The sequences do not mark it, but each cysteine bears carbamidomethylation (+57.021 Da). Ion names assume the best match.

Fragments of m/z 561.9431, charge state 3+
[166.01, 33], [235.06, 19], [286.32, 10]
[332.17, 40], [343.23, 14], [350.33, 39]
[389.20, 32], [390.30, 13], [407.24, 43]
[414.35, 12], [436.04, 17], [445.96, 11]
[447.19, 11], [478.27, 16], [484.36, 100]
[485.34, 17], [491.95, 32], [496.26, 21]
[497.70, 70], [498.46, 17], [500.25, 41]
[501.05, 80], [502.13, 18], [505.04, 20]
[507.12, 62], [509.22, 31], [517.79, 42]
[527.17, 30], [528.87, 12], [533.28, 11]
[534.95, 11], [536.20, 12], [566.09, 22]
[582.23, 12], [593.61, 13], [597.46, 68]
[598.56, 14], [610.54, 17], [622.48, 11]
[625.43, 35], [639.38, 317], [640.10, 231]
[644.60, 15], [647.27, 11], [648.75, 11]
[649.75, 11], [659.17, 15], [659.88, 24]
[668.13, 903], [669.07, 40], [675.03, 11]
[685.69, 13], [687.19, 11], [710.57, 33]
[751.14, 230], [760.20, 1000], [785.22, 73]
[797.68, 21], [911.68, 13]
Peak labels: 760.20: b13²⁺ | 668.13: b11²⁺ | 639.38: b10²⁺ | 751.14: b13-H2O²⁺ | 785.22: y13²⁺ | 407.24: y4 | 500.25: b8²⁺ | 332.17: y3-H2O | 350.33: y3 | 166.01: y1 | 389.20: y4-H2O | 566.09: b9²⁺
Best candidate: DRLSREIEMFGPSF [firm, 99%]
PTMs: none
Chemical formula: C74H114N20O23S
Theoretical neutral mass: 1682.8086 Da
Bonds covered: 6 of 13
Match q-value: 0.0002
Order not shown by the fragments: R2-E8, P12-S13

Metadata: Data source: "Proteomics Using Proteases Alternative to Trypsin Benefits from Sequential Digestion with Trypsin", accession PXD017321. Species: Schizosaccharomyces pombe OY26. Sample conditions: strain: oy26; material: whole cell lysate; extract: in-gel digest with AspN. Proteolytic enzyme: Asp-N. Tandem mass spectra were obtained on LTQ Orbitrap Elite by means of CID fragmentation. Expect fragment mass errors of up to 0.5 m/z.